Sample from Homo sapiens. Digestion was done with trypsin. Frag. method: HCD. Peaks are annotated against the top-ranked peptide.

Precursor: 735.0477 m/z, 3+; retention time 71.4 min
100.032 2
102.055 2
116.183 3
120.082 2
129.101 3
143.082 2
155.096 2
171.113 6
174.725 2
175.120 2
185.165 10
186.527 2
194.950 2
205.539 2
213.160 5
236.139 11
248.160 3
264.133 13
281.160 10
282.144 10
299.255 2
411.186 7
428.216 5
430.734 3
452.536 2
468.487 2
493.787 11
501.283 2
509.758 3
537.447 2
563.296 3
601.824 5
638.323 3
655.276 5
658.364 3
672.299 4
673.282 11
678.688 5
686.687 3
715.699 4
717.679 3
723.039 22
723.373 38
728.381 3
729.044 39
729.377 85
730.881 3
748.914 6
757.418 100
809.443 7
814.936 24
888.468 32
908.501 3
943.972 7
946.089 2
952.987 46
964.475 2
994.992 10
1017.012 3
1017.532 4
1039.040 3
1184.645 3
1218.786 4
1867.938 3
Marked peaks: 102.055 is imm E, 120.082 is imm F, 143.082 is a(1)+, 175.120 is y(1)+, 281.160 is b(2)-H2O+, 282.144 is b(2)-NH3+, 411.186 is b(3)-NH3+, 428.216 is b(3)+, 493.787 is y(9)++, 601.824 is y(11)++, 658.364 is y(12)++, 672.299 is b(5)-H2O+, 673.282 is b(5)-NH3+, 729.044 is p-H2O+++, 729.377 is p-NH3+++, 748.914 is y(14)-NH3++, 757.418 is y(14)++, 814.936 is y(15)++, 888.468 is y(16)++, 943.972 is y(17)-H2O++, 952.987 is y(17)++, 1184.645 is y(11)-H2O+
Best match: (ac)-QKEFDPTITDASLSLPSRR (high, 90%)
Modified residues: acetylation on the N-terminus
Chemical formula: C95H155N27O33
Monoisotopic mass: 2202.1281 Da
Precursor error: -3.1 ppm
Intensity explained: 66%
Taxon: Homo sapiens
Observed mass: 2202.121 Da
Order taken from the database: Q1-K2, P6-T7, T9-D10, A11-R18